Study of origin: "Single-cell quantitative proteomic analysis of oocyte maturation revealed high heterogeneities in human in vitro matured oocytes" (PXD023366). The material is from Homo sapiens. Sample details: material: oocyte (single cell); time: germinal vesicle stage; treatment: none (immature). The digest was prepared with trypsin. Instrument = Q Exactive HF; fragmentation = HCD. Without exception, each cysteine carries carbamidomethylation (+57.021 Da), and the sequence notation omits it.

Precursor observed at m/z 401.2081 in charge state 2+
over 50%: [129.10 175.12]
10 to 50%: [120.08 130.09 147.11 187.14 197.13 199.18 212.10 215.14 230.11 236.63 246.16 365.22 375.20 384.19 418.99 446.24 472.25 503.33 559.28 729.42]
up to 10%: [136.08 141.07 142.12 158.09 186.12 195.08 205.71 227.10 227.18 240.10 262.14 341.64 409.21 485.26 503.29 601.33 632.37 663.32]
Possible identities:
1) ELSPEAR	99%
Mods: none | Explained intensity: 33% | Backbone bonds with an ion: 5 of 6 | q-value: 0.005 | Protein's organism: Homo sapiens | Measured neutral mass: 800.402 Da
Assignments:
158.09,y1-NH3
175.12,y1
215.14,a2
236.63,y4++
246.16,y2
375.20,y3
409.21,b4-H2O
472.25,y4
559.28,y5